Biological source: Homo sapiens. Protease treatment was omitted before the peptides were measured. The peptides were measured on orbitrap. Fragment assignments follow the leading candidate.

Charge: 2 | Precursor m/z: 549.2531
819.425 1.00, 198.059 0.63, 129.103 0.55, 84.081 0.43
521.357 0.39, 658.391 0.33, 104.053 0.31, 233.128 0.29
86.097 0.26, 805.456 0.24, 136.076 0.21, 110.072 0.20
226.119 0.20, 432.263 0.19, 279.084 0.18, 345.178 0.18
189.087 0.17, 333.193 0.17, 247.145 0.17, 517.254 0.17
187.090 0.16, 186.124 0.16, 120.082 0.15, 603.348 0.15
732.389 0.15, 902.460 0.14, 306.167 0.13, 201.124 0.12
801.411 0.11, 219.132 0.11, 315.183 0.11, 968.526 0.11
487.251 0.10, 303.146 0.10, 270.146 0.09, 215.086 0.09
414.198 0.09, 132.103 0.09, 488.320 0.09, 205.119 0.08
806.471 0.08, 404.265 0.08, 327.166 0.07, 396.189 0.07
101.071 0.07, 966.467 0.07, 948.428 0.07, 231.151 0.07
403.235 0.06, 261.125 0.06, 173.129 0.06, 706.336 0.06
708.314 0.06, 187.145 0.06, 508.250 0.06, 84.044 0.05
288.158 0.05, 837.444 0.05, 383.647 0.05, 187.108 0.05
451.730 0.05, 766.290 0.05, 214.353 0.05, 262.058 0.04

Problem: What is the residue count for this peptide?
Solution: Residues: 9.

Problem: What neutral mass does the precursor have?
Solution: 1096.492 Da, the result of (m/z minus 1.00728) times 2.

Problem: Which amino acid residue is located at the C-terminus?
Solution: Leucine or isoleucine, L/I.

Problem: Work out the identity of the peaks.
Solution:
* 132.103 = y1
* 219.132 = y2
* 488.320 = y4
* 603.348 = y5
* 732.389 = y6
* 819.425 = y7
* 966.467 = y8
* 279.084 = b2
* 766.290 = b6
* 383.647 = b6^2+
* 201.124 = y2-H2O
* 801.411 = y7-H2O
* 902.460 = y8-CH4SO
* 215.086 = b2-CH4SO
* 517.254 = prec-CH4SO^2+
* 84.044 = immonium E-H2O
* 86.097 = immonium L/I
* 104.053 = immonium M

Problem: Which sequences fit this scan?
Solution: MM(+15.99)SEDRISL
Match probability: 90%
Could also be: M(+15.99)MSEDRISL 10%

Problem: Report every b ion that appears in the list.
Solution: b2 and b6.

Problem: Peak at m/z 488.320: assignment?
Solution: The m/z 488.320 peak is y4, meaning the last 4 residues (RISL), charge 1+.

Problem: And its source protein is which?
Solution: Glutamine--fructose-6-phosphate aminotransferase [isomerizing] 2 (GFPT2, O94808), residues 492 to 500.